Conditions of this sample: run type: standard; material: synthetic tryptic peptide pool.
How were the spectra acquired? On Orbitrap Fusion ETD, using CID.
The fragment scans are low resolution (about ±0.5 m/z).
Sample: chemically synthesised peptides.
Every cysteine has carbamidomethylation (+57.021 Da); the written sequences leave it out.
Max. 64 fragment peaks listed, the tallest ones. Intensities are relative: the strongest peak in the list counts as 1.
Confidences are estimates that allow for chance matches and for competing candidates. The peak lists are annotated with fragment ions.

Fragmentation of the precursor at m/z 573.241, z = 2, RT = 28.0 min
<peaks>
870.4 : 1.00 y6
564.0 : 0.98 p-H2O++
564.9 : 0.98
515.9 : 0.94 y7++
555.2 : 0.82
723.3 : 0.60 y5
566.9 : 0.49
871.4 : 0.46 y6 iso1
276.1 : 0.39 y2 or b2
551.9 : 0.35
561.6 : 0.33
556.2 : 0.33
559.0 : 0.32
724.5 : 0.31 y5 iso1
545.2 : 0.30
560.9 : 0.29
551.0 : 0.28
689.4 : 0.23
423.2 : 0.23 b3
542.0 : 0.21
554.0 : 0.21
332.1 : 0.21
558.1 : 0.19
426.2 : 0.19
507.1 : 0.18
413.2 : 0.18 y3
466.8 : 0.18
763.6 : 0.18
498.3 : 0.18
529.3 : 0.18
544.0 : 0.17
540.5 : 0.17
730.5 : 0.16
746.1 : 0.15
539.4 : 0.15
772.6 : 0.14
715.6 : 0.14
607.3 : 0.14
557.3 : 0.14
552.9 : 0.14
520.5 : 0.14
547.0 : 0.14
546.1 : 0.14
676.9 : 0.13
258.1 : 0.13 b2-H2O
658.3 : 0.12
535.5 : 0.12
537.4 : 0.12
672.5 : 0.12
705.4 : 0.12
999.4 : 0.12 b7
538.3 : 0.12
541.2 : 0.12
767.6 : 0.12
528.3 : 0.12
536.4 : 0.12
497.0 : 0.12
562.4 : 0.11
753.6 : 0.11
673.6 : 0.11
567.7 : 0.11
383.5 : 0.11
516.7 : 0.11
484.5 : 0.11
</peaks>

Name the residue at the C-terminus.
K = lysine.

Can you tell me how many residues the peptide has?
8 residues.

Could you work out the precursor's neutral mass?
Result 1144.467 Da; calc: (m/z − 1.00728) × 2.

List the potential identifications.
DCFFYHEK (99%)

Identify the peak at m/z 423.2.
The signal at m/z 423.2 is annotated b3: the first 3 residues (DCF), charge 1+.